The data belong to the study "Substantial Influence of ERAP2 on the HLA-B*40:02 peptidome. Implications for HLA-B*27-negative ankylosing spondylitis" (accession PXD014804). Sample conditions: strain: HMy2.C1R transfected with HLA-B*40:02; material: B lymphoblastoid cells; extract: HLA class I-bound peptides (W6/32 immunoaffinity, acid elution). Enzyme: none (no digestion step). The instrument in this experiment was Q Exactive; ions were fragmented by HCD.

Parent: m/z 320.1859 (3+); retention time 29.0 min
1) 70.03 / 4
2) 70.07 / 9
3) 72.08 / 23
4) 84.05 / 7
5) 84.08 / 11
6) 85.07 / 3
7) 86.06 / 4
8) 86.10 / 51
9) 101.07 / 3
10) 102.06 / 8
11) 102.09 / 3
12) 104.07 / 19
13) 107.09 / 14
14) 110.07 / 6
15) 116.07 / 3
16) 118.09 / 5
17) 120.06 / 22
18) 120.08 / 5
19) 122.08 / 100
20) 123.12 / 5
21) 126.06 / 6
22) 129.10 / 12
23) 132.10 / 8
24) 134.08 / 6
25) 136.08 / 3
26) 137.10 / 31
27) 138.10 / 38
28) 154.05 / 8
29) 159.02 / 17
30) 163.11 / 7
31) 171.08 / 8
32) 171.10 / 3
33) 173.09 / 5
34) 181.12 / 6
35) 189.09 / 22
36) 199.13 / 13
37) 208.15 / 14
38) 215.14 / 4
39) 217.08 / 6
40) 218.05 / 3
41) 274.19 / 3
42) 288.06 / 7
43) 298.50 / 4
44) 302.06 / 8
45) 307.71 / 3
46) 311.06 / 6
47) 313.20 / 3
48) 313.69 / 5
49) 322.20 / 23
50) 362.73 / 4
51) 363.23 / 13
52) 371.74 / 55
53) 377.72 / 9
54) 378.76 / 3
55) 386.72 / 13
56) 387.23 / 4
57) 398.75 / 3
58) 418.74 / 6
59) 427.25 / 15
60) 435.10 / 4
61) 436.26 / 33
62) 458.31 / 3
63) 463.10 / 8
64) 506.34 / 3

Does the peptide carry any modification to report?
No modifications to list.

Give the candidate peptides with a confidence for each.
- SEQRAIRV (near certain, 99%)

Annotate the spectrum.
72.08 (immonium V) | 84.05 (immonium E-H2O) | 86.10 (immonium L/I) | 101.07 (immonium Q) | 102.06 (immonium E) | 118.09 (y1) | 189.09 (a2) | 217.08 (b2) | 274.19 (y2) | 307.71 (y5(2+)) | 363.23 (y6-NH3(2+)) | 371.74 (y6(2+)) | 427.25 (y7-H2O(2+)) | 436.26 (y7(2+)) | 458.31 (y4)

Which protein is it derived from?
Syntaxin-18 (STX18, Q9P2W9), residues 150 to 157.